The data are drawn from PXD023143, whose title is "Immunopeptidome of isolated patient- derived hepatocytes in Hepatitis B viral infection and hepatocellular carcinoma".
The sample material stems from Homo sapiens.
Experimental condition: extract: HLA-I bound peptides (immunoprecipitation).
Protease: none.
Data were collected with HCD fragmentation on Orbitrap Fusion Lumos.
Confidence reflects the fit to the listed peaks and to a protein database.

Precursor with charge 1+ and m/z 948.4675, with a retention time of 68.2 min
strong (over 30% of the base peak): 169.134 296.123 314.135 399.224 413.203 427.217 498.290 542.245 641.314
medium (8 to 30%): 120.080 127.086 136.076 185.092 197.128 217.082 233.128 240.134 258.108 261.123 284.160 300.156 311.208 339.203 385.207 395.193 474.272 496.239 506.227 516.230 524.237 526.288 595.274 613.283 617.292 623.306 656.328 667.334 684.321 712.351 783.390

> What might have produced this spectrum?
VPSEIDAAF
ID confidence: firm

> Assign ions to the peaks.
m/z 120.080: imm. F
m/z 169.134: a2+
m/z 197.128: b2+
m/z 258.108: int DAA
m/z 284.160: b3+
m/z 296.123: int PSE-H2O
m/z 300.156: int IDA
m/z 314.135: int PSE
m/z 385.207: a4+
m/z 395.193: b4-H2O+
m/z 413.203: b4+
m/z 427.217: int PSEI
m/z 498.290: a5+
m/z 526.288: b5+
m/z 542.245: int PSEID
m/z 613.283: int PSEIDA
m/z 623.306: b6-H2O+
m/z 641.314: b6+
m/z 712.351: b7+
m/z 783.390: b8+

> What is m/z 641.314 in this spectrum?
m/z 641.314 is due to b6+, that is, the first 6 residues (VPSEID), charge 1+.